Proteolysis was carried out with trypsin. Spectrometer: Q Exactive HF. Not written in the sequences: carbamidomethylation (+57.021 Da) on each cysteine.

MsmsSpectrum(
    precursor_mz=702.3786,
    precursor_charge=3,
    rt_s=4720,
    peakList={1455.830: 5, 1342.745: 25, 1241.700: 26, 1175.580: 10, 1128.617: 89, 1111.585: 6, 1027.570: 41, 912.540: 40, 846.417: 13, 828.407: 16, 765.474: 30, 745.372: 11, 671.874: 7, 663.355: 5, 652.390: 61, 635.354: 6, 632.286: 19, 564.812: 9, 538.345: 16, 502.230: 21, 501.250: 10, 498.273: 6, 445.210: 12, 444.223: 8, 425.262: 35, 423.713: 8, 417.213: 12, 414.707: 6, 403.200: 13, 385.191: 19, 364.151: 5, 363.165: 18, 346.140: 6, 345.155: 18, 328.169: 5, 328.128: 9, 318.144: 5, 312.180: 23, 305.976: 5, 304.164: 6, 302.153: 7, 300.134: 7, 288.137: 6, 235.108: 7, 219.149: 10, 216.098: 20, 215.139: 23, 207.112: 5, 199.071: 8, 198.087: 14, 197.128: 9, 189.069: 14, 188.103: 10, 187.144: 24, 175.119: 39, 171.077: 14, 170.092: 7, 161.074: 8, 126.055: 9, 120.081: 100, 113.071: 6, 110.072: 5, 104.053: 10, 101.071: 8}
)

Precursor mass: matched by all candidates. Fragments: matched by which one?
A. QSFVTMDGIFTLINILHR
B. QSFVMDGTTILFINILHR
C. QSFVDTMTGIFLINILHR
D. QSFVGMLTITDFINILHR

D fits best. b and y ions matched to peaks: 8 for A, 9 for B, 8 for C and 16 for D.

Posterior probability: 99%
Annotation: 120.081 imm(F), 1128.617 y9, 652.390 y5, 1027.570 y8, 912.540 y7, 175.119 y1, 425.262 y3, 765.474 y6, 1241.700 y10, 1342.745 y11, 187.144 internal LT-CO, 312.180 y2, 215.139 internal LT, 502.230 b5-NH3, 216.098 b2, 632.286 b6-H2O, 345.155 b3-H2O, 363.165 b3, 538.345 y4, 189.069 internal GM, 198.087 b2-H2O, 403.200 internal GMLT, 846.417 b8-H2O, 445.210 b4-NH3, 745.372 b7-H2O, 501.250 b5-H2O, 104.053 imm(M), 188.103 a2, 1175.580 b11-H2O, 564.812 y9²⁺, 197.128 internal LT-H2O, 199.071 b2-NH3, 101.071 a1, 161.074 internal GM-CO, 444.223 b4-H2O, 235.108 internal SF, 671.874 y11²⁺, 302.153 internal GML, 1111.585 y9-NH3, 304.164 internal FVG, 346.140 b3-NH3, 288.137 internal VGM, 207.112 internal SF-CO, 110.072 imm(H), 364.151 internal TDF, 1455.830 y12